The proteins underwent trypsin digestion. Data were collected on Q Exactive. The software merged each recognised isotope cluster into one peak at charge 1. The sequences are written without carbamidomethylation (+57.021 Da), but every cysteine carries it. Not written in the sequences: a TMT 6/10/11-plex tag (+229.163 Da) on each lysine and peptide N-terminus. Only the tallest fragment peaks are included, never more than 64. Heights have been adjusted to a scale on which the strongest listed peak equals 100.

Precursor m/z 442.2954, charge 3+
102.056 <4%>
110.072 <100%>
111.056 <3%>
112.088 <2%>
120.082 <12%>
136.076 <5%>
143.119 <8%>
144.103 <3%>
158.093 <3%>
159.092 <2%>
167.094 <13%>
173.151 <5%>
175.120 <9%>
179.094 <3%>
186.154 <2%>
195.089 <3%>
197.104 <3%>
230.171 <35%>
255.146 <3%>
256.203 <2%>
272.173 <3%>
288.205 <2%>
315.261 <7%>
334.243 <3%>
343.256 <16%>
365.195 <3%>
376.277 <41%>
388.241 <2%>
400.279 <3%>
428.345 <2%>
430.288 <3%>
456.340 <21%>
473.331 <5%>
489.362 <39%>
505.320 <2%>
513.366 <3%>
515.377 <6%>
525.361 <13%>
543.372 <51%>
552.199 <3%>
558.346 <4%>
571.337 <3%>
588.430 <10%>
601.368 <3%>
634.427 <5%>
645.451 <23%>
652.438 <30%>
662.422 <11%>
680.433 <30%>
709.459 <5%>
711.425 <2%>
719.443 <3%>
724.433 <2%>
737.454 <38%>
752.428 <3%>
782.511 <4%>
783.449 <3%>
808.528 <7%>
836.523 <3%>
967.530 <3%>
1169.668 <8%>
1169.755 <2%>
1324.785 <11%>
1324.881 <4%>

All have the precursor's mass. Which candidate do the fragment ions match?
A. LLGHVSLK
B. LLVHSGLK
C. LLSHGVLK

C. Matched fragment ions of the b and y series: 6 for A, 5 for B and 11 for C.

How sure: very high, 99%
Fragment annotation:
imm. H 110.072
int. HG-CO 167.094
int. HG 195.089
tag ion 230.171
a1 315.261
b1 343.256
y1 376.277
a2 428.345
b2 456.340
y2 489.362
a3 515.377
b3-H2O 525.361
b3 543.372
y3 588.430
y4 645.451
a4 652.438
b4-H2O 662.422
b4 680.433
a5 709.459
b5-H2O 719.443
b5 737.454
y5 782.511
a6 808.528
b6 836.523
parent 1324.881